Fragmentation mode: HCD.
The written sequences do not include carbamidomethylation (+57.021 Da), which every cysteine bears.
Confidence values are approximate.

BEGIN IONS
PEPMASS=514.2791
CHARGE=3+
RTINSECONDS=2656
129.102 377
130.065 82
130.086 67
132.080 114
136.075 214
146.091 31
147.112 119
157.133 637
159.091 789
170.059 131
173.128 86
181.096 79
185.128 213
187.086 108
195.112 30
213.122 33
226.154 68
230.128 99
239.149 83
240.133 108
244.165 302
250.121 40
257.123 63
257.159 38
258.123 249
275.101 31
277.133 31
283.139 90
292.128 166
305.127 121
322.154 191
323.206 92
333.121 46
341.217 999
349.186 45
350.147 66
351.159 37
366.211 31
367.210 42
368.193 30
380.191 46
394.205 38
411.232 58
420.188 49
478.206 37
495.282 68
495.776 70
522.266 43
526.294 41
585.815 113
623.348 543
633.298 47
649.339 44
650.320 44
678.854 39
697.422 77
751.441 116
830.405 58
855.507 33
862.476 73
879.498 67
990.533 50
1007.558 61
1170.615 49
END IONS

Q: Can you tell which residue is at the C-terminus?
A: K (lysine).

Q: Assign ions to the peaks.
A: y1-H2O+ = 129.10, y1-NH3+ = 130.09, imm(Y) = 136.08, y1+ = 147.11, a2+ = 157.13, imm(W) = 159.09, b2+ = 185.13, PP internal = 195.11, y2-H2O+ = 226.15, AW-CO internal = 230.13, y2+ = 244.17, QQ internal = 257.12, QK internal = 257.16, AW internal = 258.12, PGQ internal = 283.14, YQ internal = 292.13, WY-CO internal = 322.15, y3-H2O+ = 323.21, y3+ = 341.22, WY internal = 350.15, PGQP internal = 380.19, QKPG internal = 411.23, YQQ internal = 420.19, WYQ internal = 478.21, y5+ = 526.29, y10++ = 585.82, y6+ = 623.35, b11++ = 649.34, y11++ = 678.85, y7+ = 751.44, y8-NH3+ = 862.48, y8+ = 879.50, y9-NH3+ = 990.53, y9+ = 1007.56, y10+ = 1170.62

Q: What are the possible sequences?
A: LAWYQQKPGQPPK
Match probability: 99%

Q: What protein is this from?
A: Immunoglobulin kappa variable 4-1 (IGKV4-1, P06312), residues 59 to 71.